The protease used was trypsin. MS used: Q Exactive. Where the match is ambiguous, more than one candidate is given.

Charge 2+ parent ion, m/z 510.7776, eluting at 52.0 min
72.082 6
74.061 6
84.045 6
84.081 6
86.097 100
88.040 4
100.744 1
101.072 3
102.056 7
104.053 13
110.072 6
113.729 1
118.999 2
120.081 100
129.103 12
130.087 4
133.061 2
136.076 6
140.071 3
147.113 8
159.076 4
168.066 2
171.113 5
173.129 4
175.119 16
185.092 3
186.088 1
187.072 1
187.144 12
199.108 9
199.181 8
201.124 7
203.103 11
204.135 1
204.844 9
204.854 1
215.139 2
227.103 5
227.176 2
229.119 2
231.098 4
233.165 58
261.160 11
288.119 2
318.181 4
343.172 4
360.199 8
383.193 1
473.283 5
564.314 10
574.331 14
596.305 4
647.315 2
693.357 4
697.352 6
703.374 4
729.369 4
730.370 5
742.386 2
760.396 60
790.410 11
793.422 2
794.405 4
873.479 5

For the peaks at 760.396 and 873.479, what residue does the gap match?
A gap of 113.083 fits leucine or isoleucine (L/I), residue mass 113.084.

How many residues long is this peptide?
Peptide length = 9 residues.

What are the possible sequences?
FLGETIGQR, probability 0.99

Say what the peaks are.
  74.061 immonium T
  84.045 immonium E-H2O
  86.097 immonium L/I
  101.072 immonium Q
  102.056 immonium E
  120.081 immonium F
  159.076 int. GE-CO
  171.113 int. LG
  175.119 y1
  186.088 int. GQ
  187.072 int. GE
  187.144 int. TI-CO
  203.103 int. ET-CO
  215.139 int. TI
  231.098 int. ET
  233.165 a2
  261.160 b2
  288.119 int. GET
  318.181 b3
  343.172 y3-NH3
  360.199 y3
  473.283 y4
  574.331 y5
  703.374 y6
  742.386 y7-H2O
  760.396 y7
  873.479 y8

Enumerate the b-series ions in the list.
b2 and b3.

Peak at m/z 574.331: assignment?
m/z 574.331 is due to y5, that is, the last 5 residues (TIGQR), charge 1+.

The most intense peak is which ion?
m/z: 86.097 | Ion: immonium L/I | Description: the immonium ion of leucine or isoleucine

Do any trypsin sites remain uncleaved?
No.